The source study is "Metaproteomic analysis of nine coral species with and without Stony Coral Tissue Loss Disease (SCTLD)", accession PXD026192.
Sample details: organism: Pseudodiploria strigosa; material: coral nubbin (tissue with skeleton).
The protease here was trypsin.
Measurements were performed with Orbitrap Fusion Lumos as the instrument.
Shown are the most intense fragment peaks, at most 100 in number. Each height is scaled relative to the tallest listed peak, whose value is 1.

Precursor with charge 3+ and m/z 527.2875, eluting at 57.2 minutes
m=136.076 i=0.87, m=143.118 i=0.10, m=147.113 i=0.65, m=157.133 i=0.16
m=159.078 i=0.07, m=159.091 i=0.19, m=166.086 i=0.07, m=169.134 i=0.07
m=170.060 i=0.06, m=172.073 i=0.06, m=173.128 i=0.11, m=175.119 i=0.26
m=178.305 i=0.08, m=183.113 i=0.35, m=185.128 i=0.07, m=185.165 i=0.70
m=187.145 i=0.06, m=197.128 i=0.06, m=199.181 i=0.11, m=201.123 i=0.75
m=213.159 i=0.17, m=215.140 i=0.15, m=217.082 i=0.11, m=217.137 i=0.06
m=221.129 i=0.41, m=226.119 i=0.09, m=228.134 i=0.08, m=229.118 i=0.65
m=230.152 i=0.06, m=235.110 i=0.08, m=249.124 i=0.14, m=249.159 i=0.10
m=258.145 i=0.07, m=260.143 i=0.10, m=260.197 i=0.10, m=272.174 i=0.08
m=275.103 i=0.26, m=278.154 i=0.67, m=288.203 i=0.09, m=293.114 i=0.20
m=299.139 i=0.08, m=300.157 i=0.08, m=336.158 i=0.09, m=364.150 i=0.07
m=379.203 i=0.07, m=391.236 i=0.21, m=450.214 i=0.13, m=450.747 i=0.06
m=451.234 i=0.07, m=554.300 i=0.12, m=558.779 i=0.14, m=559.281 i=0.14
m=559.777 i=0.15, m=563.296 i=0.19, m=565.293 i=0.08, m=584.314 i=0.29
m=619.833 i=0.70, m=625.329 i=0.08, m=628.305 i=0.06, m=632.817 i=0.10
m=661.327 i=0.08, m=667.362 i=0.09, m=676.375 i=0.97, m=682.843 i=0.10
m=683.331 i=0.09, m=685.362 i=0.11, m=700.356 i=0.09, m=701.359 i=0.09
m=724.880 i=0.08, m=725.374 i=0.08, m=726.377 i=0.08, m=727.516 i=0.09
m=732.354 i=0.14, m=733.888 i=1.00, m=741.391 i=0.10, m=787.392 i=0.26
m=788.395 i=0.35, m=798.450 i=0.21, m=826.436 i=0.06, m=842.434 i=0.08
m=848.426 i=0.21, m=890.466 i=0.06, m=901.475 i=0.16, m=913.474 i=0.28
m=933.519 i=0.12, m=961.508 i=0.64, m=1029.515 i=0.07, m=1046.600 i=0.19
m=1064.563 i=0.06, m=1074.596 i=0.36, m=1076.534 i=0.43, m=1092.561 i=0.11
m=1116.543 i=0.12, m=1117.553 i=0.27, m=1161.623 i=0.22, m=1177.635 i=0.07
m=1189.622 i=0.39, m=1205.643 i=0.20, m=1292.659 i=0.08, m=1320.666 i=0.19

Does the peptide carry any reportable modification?
No reportable modification.

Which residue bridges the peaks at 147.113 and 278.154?
A difference of 131.041 is observed; it matches methionine (M), residue mass 131.040.

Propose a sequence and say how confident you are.
LDLAGRDLTAYLMK (confident)

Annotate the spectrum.
Imm-Y = 136.076, y(1) = 147.113, a(2) = 201.123, b(2) = 229.118, y(2)-18 = 260.143, y(2) = 278.154, int DLA = 300.157, int TAY = 336.158, y(3) = 391.236, y(4) = 554.300, y(10)^2 = 584.314, y(11)^2 = 619.833, y(12)^2 = 676.375, y(13)-18^2 = 724.880, y(13)-17^2 = 725.374, y(13)^2 = 733.888, b(7) = 741.391, a(11) = 1161.623, b(11) = 1189.622

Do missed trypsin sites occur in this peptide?
Yes: after R6 (1 in all).